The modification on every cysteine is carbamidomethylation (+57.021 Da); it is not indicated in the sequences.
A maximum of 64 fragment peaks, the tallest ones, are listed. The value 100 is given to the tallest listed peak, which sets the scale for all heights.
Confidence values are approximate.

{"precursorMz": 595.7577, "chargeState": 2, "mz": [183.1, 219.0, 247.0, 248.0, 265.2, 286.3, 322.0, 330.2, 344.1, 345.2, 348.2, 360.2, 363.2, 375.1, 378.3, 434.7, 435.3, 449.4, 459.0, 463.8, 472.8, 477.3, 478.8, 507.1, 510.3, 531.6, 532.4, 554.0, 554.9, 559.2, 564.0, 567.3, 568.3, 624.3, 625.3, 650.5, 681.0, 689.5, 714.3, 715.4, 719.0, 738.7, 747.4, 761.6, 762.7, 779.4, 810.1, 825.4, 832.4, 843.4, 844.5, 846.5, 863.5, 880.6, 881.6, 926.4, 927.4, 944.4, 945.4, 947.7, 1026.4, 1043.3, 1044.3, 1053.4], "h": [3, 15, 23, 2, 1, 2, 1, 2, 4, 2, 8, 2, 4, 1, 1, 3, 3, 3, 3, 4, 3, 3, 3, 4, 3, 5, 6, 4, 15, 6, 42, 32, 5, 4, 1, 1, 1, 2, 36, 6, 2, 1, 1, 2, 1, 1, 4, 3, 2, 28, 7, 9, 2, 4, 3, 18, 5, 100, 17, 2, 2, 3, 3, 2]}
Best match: M[Oxidation]VTEFGM[Oxidation]SEK
Match confidence: 99%
Competing matches: none close
Precursor mass error: +1.1 ppm
Matched intensity: 65%
Backbone bonds with an ion: 6 of 9
Taxon: Bacillus subtilis
Neutral mass: 1189.501 Da
Order not shown by the fragments: M1-V2, S8-K10
What each peak is: a2 = 219.0 | b2 = 247.0 | b3-18 = 330.2 | b3 = 348.2 | y3 = 363.2 | y8^2 = 472.8 | b4 = 477.3 | y4 = 510.3 | y5 = 567.3 | y5+i = 568.3 | b5 = 624.3 | b5+i = 625.3 | y6 = 714.3 | y6+i = 715.4 | y7-18 = 825.4 | y7 = 843.4 | y7+i = 844.5 | y8-18 = 926.4 | y8 = 944.4 | y8+i = 945.4

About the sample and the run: The biological source of the sample is Bacillus subtilis subsp. subtilis str. 168. Conditions of this sample: strain: 168; material: cells; medium: LB; extract: anti-FLAG affinity pull-down, in-gel tryptic digest. The proteins had been digested by trypsin. MS used: Q Exactive Plus. Fragment masses are of low resolution, good to about 0.5 m/z.